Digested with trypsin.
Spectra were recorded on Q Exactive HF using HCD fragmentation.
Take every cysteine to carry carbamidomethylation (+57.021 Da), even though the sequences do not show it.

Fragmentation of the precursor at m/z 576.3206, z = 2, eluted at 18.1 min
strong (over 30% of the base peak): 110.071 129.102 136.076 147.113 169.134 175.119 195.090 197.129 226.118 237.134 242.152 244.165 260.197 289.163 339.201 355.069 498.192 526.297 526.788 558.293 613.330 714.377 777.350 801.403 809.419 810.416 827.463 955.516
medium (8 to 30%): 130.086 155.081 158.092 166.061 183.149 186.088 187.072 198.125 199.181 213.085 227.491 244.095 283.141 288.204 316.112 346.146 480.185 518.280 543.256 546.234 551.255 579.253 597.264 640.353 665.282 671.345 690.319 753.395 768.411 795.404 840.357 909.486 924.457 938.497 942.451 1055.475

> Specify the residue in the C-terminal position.
The residue is lysine (K).

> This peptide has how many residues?
Its length is 11 residues.

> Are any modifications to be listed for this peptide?
Modifications to report: none.

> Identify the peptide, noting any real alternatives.
VPQLTSPGQPK
Assignment confidence: 0.99

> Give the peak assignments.
- 129.102: y1-H2O
- 130.086: y1-NH3
- 147.113: y1
- 169.134: a2
- 197.129: b2
- 244.165: y2
- 283.141: internal-PGQ
- 339.201: internal-PQL
- 518.280: y10-NH3^2
- 526.297: y5
- 526.788: y10^2
- 613.330: y6
- 714.377: y7
- 827.463: y8
- 938.497: y9-NH3
- 955.516: y9
Likely also present: GHTDSVQDISFDHSGK/3 at m/z 577.26, with b2 195.090, b5 498.192, y5 543.256, b6 597.264, y6 690.319, y7 777.350